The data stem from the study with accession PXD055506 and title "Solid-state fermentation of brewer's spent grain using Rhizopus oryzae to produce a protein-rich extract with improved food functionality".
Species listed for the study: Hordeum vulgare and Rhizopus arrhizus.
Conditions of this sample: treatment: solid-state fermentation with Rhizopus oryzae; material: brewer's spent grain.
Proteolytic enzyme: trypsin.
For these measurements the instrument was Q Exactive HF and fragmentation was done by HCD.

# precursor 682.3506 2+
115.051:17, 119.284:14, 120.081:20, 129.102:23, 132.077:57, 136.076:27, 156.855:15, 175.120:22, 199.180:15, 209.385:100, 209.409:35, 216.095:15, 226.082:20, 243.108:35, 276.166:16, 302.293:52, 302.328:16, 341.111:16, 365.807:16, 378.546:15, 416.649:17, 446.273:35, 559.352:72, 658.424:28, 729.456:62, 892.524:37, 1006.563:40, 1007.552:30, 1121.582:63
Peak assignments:
- imm(Y), 136.076
- y1, 175.120
- b2-NH3, 226.082
- b2, 243.108
- y2, 276.166
- b3-NH3, 341.111
- y4, 446.273
- y5, 559.352
- y6, 658.424
- y7, 729.456
- y8, 892.524
- y9, 1006.563
- y10, 1121.582
Best match: NQDNYAVLGLTR - 0.99
PTMs: none | Calculated monoisotopic mass: 1362.6892 Da | Precursor error: -1.9 ppm | Matched intensity: 51% | Precursor neutral mass: 1362.687 Da